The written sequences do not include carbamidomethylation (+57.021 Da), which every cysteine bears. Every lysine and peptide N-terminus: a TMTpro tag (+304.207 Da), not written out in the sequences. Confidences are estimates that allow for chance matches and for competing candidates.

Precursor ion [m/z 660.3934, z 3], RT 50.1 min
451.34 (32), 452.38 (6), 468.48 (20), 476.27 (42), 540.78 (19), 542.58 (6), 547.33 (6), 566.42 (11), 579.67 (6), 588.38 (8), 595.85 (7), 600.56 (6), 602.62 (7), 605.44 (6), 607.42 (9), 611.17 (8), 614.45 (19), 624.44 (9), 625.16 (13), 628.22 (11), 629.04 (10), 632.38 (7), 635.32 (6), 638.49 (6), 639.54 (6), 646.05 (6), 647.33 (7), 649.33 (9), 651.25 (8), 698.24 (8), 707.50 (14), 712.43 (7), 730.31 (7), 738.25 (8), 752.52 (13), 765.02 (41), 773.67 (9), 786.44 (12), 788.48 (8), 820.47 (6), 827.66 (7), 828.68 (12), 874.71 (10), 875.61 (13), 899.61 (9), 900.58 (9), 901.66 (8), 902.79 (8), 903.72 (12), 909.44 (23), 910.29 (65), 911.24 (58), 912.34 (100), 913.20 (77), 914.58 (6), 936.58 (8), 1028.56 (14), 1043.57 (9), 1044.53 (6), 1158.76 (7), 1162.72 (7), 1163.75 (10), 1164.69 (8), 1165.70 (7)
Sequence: VKDEFSVDK
Certainty: almost certain
PTMs: only the fixed ones | Formula: C71[13C]21H150N14[15N]6O26 | Theoretical neutral mass: 1978.1557 Da | Precursor mass error: +1.4 ppm | Bonds covered: 6 of 8 | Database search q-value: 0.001 | Organism: Homo sapiens | Stretches of unproven order: K2-D3, S6-V7
Ion assignments: 476.27 is b3^2, 765.02 is b8^2, 451.34 is y1, 614.45 is b5^2, 540.78 is b4^2, 707.50 is b7^2, 1028.56 is y6, 752.52 is y4, 566.42 is y2, 899.61 is y5, 788.48 is y8^2, 452.38 is y1 13C

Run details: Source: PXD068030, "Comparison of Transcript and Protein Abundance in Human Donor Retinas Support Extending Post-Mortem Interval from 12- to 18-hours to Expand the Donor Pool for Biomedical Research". The specimen is from Homo sapiens. Sample conditions: material: retina (macular punch inferior to fovea); mixed in multiplex: post-mortem interval 12 h and 18 h, 7 donors; fraction: high pH fraction 27% acetonitrile. Cleavage enzyme: trypsin. Data were collected with CID fragmentation on Orbitrap Eclipse. Low-resolution MS/MS; allow 0.5 m/z on fragment masses.